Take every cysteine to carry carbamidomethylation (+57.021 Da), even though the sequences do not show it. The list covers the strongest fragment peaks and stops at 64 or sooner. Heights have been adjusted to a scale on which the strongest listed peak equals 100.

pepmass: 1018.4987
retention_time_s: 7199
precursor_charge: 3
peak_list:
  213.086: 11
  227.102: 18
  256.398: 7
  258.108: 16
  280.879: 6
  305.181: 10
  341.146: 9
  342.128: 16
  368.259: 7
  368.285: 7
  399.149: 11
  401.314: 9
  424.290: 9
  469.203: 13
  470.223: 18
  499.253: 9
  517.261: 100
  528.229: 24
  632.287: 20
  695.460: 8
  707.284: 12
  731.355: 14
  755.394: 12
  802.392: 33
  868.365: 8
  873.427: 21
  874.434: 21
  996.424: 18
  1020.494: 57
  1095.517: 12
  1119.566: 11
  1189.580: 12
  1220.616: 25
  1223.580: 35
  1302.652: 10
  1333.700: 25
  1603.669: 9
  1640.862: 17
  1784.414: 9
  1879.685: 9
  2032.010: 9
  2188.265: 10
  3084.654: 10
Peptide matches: {"KVPVSEDPNEQPEDGVITVFAAVDPDTGK": "99%"}
Modifications: none
Theoretical neutral mass: 3052.4877 Da
Mass error: -4.4 ppm
Explained intensity: 73%
Neutral mass: 3052.474 Da
Order not fixed by the main ion series: K1-V4, S5-D7, P8-E10, P12-V16, P25-D26, T27-K29
Peak assignments: 517.261 (y5), 1020.494 (y10), 1223.580 (b11), 802.392 (y8), 1220.616 (y12), 1333.700 (y13), 528.229 (int. PVSED), 874.434 (y9 M+1), 873.427 (y9), 632.287 (y6), 227.102 (int. PE), 342.128 (int. EDP), 258.108 (int. EQ), 731.355 (y7), 469.203 (int. PNEQ), 755.394 (b7), 1095.517 (b10), 1119.566 (y11), 399.149 (int. PEDG), 213.086 (int. DP), 305.181 (y3), 341.146 (int. PNE), 424.290 (b4), 499.253 (y5-H2O)

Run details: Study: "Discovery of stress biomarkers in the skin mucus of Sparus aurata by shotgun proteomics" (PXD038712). Sample species: Sparus aurata. enzyme=trypsin. These spectra were measured on Q Exactive.